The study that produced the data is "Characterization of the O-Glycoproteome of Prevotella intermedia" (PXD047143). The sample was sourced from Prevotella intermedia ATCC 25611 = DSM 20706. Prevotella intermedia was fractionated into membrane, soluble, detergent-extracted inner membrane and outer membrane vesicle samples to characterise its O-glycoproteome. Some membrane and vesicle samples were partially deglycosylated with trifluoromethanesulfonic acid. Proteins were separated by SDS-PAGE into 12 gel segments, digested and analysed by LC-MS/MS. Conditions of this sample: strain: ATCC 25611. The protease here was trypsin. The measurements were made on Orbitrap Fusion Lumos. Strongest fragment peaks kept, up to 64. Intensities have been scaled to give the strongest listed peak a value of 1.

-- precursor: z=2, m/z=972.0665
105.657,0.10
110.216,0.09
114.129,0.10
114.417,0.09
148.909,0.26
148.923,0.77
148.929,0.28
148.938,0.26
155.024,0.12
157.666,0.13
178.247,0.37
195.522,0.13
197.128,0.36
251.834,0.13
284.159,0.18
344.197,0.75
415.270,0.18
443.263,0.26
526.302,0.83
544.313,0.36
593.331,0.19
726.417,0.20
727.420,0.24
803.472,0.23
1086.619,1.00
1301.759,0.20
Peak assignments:
593.331	y5
803.472	y7
1086.619	y10
197.128	b2
344.197	b3
443.263	b4
544.313	b5
526.302	b5-H2O
726.417	b7-H2O
415.270	a4
284.159	PVS internal
Peptide matches:
#1 (+26.02)-IGFVTVTLPVSPIIAFDK (0.40)
Precursor neutral mass: 1942.118 Da